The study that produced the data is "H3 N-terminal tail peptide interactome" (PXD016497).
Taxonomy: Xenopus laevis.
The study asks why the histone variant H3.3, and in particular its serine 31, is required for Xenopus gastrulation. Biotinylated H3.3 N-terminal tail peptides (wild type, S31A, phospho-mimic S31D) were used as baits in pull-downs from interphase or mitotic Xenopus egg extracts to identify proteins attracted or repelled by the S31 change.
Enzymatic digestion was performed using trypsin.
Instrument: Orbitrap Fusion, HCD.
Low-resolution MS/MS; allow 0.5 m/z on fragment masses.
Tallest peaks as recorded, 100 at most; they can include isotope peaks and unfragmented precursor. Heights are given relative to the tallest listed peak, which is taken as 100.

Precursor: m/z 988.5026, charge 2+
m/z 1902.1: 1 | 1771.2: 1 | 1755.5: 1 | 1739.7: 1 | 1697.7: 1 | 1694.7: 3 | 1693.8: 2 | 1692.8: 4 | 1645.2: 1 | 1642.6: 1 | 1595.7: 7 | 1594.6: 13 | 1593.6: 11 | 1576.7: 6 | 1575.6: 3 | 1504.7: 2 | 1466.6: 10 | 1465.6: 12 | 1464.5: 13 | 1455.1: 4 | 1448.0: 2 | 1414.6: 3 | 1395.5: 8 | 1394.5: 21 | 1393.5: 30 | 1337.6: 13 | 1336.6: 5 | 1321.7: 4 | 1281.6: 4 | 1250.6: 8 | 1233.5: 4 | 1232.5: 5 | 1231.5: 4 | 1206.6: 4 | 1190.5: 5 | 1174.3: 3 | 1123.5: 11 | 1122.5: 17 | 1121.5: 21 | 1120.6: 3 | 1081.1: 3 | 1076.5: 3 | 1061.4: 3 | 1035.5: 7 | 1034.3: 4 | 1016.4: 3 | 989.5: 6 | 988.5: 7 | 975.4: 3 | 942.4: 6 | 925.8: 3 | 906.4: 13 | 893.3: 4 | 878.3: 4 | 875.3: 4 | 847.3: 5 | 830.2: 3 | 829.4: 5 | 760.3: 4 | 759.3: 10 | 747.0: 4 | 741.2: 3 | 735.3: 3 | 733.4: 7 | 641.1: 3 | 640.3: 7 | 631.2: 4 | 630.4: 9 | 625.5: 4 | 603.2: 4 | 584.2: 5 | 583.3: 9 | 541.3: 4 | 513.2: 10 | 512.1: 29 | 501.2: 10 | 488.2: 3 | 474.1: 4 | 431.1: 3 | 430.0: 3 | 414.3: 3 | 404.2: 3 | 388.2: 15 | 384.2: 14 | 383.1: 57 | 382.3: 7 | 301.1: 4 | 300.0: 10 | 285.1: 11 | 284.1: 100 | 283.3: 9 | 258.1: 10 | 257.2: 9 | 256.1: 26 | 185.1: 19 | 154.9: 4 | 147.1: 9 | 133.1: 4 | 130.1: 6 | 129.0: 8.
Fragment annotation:
147.1  y1 +K
388.2  y3 +LQ
501.2  y4 +L
630.4  y5 +E
759.3  y6 +E
906.4  y7 +F
1034.3  y8 +Q
1121.5  y9 +S
1336.6  y11 +SQ
1393.5  y12 +G
1464.5  y13 +A
1593.6  y14 +E
1692.8  y15 +V
185.1  b2 +[Acetyl]-AA
284.1  b3 +V
383.1  b4 +V
512.1  b5 +E
583.3  b6 +A
640.3  b7 +G
942.4  b10 +SQS
129.0  y1-H2O
258.1  y2-NH3
1016.4  y8-H2O
1231.5  y10-H2O
1232.5  y10-NH3
1575.6  y14-H2O
1576.7  y14-NH3
256.1  a3
384.2  b4 13C
513.2  b5 13C
641.1  b7 13C
760.3  y6 13C
1122.5  y9 13C
1233.5  y10-NH3 13C
1394.5  y12 13C
1465.6  y13 13C
1693.8  y15 13C
Plausible peptides:
* [Acetyl]-AAVVEAGSQSQFEELLQK [firm]
Modifications: acetylation on the N-terminus; Formula: C86H138N22O31; Mass error: +0.4 ppm; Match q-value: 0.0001; Precursor neutral mass: 1974.991 Da